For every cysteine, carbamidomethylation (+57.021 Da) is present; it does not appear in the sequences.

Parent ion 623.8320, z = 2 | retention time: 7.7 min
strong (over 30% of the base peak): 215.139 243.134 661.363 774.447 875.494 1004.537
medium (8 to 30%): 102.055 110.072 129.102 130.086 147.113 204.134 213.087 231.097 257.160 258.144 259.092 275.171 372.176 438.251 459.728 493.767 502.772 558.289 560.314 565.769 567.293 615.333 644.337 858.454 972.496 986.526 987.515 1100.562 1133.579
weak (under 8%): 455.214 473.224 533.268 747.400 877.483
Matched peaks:
- 147.113: y1
- 275.171: y2
- 560.314: y4
- 661.363: y5
- 774.447: y6
- 875.494: y7
- 438.251: y7^2+
- 1004.537: y8
- 502.772: y8^2+
- 1133.579: y9
- 567.293: y9^2+
- 243.134: b2
- 372.176: b3
- 473.224: b4
- 972.496: b8
- 1100.562: b9
- 129.102: y1-H2O
- 130.086: y1-NH3
- 257.160: y2-H2O
- 258.144: y2-NH3
- 644.337: y5-NH3
- 986.526: y8-H2O
- 987.515: y8-NH3
- 493.767: y8-H2O^2+
- 558.289: y9-H2O^2+
- 455.214: b4-H2O
- 215.139: a2
- 213.087: ET-H2O internal
- 231.097: ET internal
- 259.092: EE internal
- 102.055: Imm-E
Assignment: LEETLTREQK
Chance of being right: 0.90
Monoisotopic mass: 1245.6565 Da | Error: -5.6 ppm | Matched intensity: 89% | Protein: ATP-dependent RNA helicase DDX50 (DDX50, Q9BQ39) | Order not fixed by the main ion series: R7-E8

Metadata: Source organism: Homo sapiens. Recorded for this sample: method: Q Exactive, LC-MS/MS. Enzymatic digestion was performed using trypsin. Peptide fragmentation: HCD.